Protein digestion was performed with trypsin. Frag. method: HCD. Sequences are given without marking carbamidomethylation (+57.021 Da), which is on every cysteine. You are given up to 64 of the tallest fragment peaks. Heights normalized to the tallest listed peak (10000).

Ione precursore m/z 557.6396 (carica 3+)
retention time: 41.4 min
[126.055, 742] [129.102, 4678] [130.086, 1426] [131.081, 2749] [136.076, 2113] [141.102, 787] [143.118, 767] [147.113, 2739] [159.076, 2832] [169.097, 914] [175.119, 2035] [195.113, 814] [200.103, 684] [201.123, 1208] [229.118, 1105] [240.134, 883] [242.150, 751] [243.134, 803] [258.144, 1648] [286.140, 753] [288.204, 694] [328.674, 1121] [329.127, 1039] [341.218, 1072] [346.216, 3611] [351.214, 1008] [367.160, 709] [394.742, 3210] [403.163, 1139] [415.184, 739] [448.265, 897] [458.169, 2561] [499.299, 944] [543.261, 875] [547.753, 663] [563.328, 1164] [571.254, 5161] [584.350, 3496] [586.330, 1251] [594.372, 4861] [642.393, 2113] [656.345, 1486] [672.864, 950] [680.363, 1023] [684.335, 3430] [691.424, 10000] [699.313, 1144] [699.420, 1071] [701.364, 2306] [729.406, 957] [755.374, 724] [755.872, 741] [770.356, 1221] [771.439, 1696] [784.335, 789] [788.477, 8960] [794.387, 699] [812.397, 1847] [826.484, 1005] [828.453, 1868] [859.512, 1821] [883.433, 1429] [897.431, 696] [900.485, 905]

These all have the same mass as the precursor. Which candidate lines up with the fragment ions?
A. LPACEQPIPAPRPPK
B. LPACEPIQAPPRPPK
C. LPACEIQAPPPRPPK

The answer is LPACEIQAPPPRPPK, option C. Ion types: b and y; matched: 5 for A, 6 for B and 12 for C.

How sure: secure, 98%
Assignments:
  147.113 y1
  341.218 y3
  594.372 y5
  691.424 y6
  346.216 y6^2
  788.477 y7
  394.742 y7^2
  859.512 y8
  571.254 b5
  684.335 b6
  812.397 b7
  883.433 b8
  129.102 y1-18
  130.086 y1-17
  794.387 b7-18
  543.261 a5
  656.345 a6
  141.102 internal PA-28
  169.097 internal PA
  195.113 internal PP
  200.103 internal QA
  242.150 internal IQ
  243.134 internal EI
  329.127 internal PAC
  351.214 internal PPR
  403.163 internal CEI
  448.265 internal PPPR
  458.169 internal PACE
  699.313 internal PACEIQ